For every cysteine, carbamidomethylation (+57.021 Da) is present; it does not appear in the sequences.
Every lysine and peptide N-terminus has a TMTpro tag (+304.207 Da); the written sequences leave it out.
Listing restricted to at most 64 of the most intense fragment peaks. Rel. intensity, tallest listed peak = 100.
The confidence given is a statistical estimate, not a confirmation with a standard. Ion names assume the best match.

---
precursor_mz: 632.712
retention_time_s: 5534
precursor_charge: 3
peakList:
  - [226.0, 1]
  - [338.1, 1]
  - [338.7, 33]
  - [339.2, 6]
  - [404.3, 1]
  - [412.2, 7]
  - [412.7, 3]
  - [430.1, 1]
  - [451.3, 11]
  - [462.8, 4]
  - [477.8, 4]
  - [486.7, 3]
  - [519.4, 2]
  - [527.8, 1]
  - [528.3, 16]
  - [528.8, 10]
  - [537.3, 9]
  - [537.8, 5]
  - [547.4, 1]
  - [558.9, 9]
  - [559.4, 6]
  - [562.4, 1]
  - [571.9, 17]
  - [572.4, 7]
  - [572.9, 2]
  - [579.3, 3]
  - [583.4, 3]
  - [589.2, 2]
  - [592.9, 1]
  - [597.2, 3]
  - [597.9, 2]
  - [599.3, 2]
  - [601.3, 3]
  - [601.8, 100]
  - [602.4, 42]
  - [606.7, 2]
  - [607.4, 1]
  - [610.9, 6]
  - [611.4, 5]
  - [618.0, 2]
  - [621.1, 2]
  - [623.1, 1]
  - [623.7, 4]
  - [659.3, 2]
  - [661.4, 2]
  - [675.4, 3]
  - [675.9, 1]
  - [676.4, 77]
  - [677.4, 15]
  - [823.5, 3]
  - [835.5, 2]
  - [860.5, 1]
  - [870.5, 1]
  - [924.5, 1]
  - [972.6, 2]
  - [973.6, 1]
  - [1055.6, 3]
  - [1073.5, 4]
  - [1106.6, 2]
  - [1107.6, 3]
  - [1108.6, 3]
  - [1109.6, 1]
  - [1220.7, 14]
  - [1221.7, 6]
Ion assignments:
- y1+, 451.3
- y2+, 579.3
- y3+, 676.4
- y3++, 338.7
- y4+, 823.5
- y4++, 412.2
- y5++, 462.8
- y6++, 519.4
- b1+, 404.3
- b3+, 661.4
- b6+, 972.6
- b6++, 486.7
- b7++, 537.3
- b8+, 1220.7
- b8++, 610.9
- b6-H2O++, 477.8
- b7-H2O++, 528.3
- b8-H2O++, 601.8
- y3+ 13C, 677.4
- b6+ 13C, 973.6
- b8+ 13C, 1221.7
Shortlist:
- VAWPTITFPQK (confidence 0.99)
Elemental formula: C79[13C]14H144N16[15N]4O21; Bonds covered: 8 of 10; Source protein: Pyrrolo-quinoline quinone repeat domain-containing protein (KY5_3346c, A0A291QA89); Protein positions: 245-255; Species: Streptomyces formicae; Neutral mass: 1895.114 Da

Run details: Sample: Streptomyces formicae. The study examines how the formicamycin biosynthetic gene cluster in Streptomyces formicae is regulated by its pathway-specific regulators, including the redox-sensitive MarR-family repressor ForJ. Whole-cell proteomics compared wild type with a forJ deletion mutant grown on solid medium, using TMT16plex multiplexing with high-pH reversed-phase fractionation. Conditions of this sample: material: whole-cell biomass; medium: SFM agar; time: 5 days growth. Protein digestion was performed with trypsin. Fragmentation: CID; instrument: Orbitrap Eclipse. The fragment scans are low resolution (about ±0.5 m/z).